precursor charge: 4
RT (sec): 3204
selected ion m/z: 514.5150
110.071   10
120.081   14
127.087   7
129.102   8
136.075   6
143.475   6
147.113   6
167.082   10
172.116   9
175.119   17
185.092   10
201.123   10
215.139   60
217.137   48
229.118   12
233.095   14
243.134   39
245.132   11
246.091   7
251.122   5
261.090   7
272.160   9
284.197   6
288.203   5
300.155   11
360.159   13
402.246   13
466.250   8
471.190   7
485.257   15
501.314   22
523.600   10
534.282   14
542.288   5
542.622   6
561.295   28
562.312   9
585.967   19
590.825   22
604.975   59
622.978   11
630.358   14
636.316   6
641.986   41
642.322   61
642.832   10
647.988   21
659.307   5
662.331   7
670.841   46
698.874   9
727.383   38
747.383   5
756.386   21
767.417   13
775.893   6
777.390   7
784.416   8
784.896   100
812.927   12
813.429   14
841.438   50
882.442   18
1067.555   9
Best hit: IEMLDLC[Carbamidomethyl]LK[Carbamidomethyl]DHEVNIR
Match confidence: strong, 90%
Not ruled out: none found
Modifications: carbamidomethylation on C7 and carbamidomethylation on K9 | Molecular formula: C87H147N25O28S2 | Calculated monoisotopic mass: 2054.0289 Da | Intensity explained: 67% | Backbone bonds with an ion: 15 of 15 | Observed mass: 2054.031 Da
What each peak is: y1 at 175.119, y2 at 288.203, y3 at 402.246, y4 at 501.314, y5 at 630.358, y6 at 767.417, y7 at 882.442, y8 at 1067.555, y8++ at 534.282, y9++ at 590.825, y10++ at 670.841, y11++ at 727.383, y11+++ at 485.257, y12++ at 784.896, y12+++ at 523.600, y13++ at 841.438, y13+++ at 561.295, y14+++ at 604.975, y15+++ at 647.988, b2 at 243.134, y10-NH3++ at 662.331, y12-H2O++ at 775.893, a2 at 215.139, int(LD-CO) at 201.123, int(ML-CO) at 217.137, int(LD) at 229.118, int(EM-CO) at 233.095, int(ML) at 245.132, int(EM) at 261.090, int(MLD) at 360.159, immonium H at 110.071

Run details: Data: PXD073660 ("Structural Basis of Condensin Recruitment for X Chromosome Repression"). This sample is of Caenorhabditis elegans origin. Conditions of this sample: treatment: BS3 cross-linking; dose: 0.5 mM BS3; extract: in-gel trypsin digest of cross-linked bands. The peptides result from digestion with trypsin. Instrument | Orbitrap Ascend.